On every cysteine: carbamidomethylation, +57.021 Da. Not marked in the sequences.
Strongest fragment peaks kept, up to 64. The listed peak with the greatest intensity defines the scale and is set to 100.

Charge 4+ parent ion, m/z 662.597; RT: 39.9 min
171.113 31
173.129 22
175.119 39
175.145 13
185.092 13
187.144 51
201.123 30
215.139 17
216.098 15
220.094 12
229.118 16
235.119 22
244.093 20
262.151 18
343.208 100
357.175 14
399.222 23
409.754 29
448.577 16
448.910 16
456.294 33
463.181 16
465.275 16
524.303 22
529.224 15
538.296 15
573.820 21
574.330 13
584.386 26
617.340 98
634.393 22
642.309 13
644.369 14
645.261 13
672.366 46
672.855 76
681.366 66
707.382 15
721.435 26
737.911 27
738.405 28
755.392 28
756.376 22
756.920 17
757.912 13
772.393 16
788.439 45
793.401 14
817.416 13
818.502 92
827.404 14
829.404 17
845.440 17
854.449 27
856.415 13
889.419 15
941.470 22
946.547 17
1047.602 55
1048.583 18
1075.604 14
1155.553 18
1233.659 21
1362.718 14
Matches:
- LGIDLDQWMTIQSAEQPHKIPAR - very high
PTMs: none
Neutral mass: 2646.359 Da
Assignments: 171.113 is b2; 175.119 is y1; 187.144 is internal TI-28; 201.123 is internal ID-28; 215.139 is internal TI; 216.098 is internal QS; 229.118 is internal ID; 235.119 is internal PH; 244.093 is internal DQ; 343.208 is y3; 357.175 is internal LDQ; 399.222 is b4; 409.754 is y7^2+; 456.294 is y4; 465.275 is y8-17^2+; 538.296 is y9^2+; 573.820 is y10^2+; 584.386 is y5; 617.340 is y11^2+; 672.366 is y12-18^2+; 672.855 is y12-17^2+; 681.366 is y12^2+; 721.435 is y6; 737.911 is y13^2+; 755.392 is b7; 788.439 is y14^2+; 818.502 is y7; 845.440 is y22^3+; 941.470 is b8; 946.547 is y8; 1075.604 is y9; 1155.553 is b10-18; 1233.659 is y11

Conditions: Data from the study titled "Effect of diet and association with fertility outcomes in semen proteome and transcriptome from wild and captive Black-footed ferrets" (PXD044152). Material from Mustela nigripes was analysed. Semen from wild and captive black-footed ferrets kept on different diets (wild prairie dog diet, control horsemeat diet, vitamin E supplemented diet, carcass diet) was profiled by proteomics and transcriptomics to explore links between diet, captivity and fertility. For proteomics, semen from animals of the same diet group was pooled because protein amounts were small. Digestion of the proteins employed trypsin.